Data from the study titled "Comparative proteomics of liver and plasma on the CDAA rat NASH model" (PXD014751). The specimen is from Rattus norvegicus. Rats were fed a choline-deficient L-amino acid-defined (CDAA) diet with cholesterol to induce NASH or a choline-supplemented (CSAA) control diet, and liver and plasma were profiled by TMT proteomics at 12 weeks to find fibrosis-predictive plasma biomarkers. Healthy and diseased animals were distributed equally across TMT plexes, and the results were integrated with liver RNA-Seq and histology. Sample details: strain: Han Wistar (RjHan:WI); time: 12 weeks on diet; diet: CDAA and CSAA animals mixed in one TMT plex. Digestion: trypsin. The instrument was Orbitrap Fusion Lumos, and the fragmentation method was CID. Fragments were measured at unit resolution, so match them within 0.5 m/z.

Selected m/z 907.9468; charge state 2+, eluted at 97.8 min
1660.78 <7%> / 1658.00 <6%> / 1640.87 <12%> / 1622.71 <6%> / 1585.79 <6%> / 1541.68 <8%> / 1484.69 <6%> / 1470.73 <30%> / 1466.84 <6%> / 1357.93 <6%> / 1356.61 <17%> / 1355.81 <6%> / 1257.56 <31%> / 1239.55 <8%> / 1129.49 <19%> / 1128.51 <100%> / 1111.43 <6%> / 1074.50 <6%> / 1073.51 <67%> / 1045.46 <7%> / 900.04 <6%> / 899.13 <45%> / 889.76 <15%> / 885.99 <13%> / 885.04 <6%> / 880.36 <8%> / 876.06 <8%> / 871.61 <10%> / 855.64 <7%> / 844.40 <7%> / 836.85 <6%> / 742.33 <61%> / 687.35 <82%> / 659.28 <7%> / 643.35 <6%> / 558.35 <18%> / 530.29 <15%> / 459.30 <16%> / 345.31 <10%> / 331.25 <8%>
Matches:
1. [+229.1629]-TQVEPC[+57.0215]EPANDAVR - confident, 99%
Modifications: a TMT 6/10/11-plex tag on the N-terminus and carbamidomethylation on C6 | Theoretical neutral mass: 1813.8832 Da | Precursor mass error: -2.3 ppm | Share of listed intensity explained: 84% | Bond coverage: 10 of 13 | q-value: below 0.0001 | Source protein: Glycogen [starch] synthase, liver (Gys2, P17625) | Position in protein: 76-89 | Species: Rattus norvegicus
Annotated peaks:
* 345.31 = y3
* 742.33 = y7
* 871.61 = y8
* 1128.51 = y10
* 1257.56 = y11
* 1356.61 = y12
* 1484.69 = y13
* 331.25 = b1
* 459.30 = b2
* 558.35 = b3
* 687.35 = b4
* 1073.51 = b7
* 1355.81 = b10
* 1470.73 = b11
* 1541.68 = b12
* 1640.87 = b13
* 1111.43 = y10-NH3
* 1239.55 = y11-H2O
* 1622.71 = b13-H2O
* 530.29 = a3
* 659.28 = a4
* 1045.46 = a7
* 899.13 = precursor-H2O^2
* 1074.50 = b7 M+1
* 1129.49 = y10 M+1